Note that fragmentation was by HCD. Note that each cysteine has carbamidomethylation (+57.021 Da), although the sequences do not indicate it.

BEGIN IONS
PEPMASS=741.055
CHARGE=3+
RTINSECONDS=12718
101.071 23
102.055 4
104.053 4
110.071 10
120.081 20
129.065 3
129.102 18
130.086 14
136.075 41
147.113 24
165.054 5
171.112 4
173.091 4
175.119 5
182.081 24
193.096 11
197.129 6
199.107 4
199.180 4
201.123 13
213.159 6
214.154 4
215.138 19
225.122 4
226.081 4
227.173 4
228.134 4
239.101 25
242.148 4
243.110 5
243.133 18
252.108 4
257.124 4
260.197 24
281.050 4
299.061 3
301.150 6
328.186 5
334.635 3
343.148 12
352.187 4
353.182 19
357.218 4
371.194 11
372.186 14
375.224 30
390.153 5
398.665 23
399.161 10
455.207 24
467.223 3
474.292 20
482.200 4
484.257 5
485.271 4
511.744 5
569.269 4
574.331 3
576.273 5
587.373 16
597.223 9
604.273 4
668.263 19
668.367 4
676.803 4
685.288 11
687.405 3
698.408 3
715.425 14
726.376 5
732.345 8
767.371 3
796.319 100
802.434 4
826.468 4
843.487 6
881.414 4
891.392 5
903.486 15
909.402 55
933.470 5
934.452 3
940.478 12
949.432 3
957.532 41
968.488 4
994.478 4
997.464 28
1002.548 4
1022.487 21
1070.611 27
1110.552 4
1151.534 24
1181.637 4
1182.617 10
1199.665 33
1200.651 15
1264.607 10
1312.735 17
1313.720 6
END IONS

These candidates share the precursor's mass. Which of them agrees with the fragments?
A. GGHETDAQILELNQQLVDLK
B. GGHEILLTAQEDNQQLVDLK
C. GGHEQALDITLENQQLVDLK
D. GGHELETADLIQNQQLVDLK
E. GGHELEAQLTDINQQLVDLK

Option: A; peptide: GGHETDAQILELNQQLVDLK. For the b and y ions, the match counts are 25 for A, 10 for B, 13 for C, 10 for D and 13 for E.

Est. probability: 99%
Fragment matches:
imm(Q): 101.07
imm(E): 102.06
imm(H): 110.07
y1-H2O+: 129.10
y1-NH3+: 130.09
y1+: 147.11
internal IL-CO: 199.18
internal LV: 213.16
internal QI-CO: 214.15
internal LE-CO: 215.14
internal LE-H2O: 225.12
internal IL: 227.17
internal LN: 228.13
internal QI: 242.15
internal NQ: 243.11
internal LE: 243.13
b3+: 252.11
internal QQ: 257.12
y2+: 260.20
internal LVD: 328.19
b7++: 334.64
y3-H2O+: 357.22
y3+: 375.22
b8-NH3++: 390.15
b8++: 398.67
b9++: 455.21
y4+: 474.29
b5+: 482.20
b10++: 511.74
b11++: 576.27
y5+: 587.37
b6+: 597.22
b7+: 668.26
y6-NH3+: 698.41
y6+: 715.43
b8+: 796.32
y7-NH3+: 826.47
y7+: 843.49
a9+: 881.41
b9-H2O+: 891.39
b9+: 909.40
y8+: 957.53
b10+: 1022.49
y9+: 1070.61
b11+: 1151.53
y10-H2O+: 1181.64
y10-NH3+: 1182.62
y10+: 1199.67
b12+: 1264.61
y11+: 1312.74